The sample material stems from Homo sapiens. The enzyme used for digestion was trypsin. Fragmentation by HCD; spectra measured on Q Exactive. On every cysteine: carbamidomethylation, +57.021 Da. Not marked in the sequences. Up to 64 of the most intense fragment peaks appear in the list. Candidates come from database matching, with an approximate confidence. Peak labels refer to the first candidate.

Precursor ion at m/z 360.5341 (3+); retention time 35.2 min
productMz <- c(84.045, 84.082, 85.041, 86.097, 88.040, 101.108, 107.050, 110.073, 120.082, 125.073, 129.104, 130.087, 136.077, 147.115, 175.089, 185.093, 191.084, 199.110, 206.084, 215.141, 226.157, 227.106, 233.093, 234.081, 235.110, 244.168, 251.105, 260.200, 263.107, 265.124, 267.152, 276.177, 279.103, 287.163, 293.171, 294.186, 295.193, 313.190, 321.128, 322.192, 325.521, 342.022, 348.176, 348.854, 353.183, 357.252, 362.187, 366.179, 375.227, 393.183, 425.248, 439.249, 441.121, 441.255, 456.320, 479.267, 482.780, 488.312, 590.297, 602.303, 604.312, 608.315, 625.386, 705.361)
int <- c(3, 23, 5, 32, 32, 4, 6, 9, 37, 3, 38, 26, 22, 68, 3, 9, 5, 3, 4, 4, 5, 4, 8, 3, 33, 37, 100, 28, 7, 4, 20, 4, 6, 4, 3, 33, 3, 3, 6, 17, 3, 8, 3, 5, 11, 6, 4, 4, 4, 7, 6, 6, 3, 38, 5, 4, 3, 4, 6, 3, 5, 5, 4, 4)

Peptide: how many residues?
9 residues in total.

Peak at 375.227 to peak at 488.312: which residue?
Observed difference: 113.085. Matching residue: leucine or isoleucine (L/I). Residue mass: 113.084.

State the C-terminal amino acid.
Lysine (K).

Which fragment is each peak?
y1 +K at 147.12, y2 +I at 260.20, y3 +D at 375.23, y4 +L at 488.31, y5^2 +H at 313.19, y8^2 +PEL at 482.78, y8^3 at 322.19, b6 at 705.36, b6^2 at 353.18, y1-H2O at 129.10, y1-NH3 at 130.09, y7-H2O^2 at 425.25, a1 at 88.04, a2 at 185.09, int. HLD at 366.18, int. LHLD at 479.27, imm E-H2O at 84.05, imm K-NH3 at 84.08, imm L/I at 86.10, imm K at 101.11, imm H at 110.07

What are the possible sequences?
- DPELHLDIK (0.99)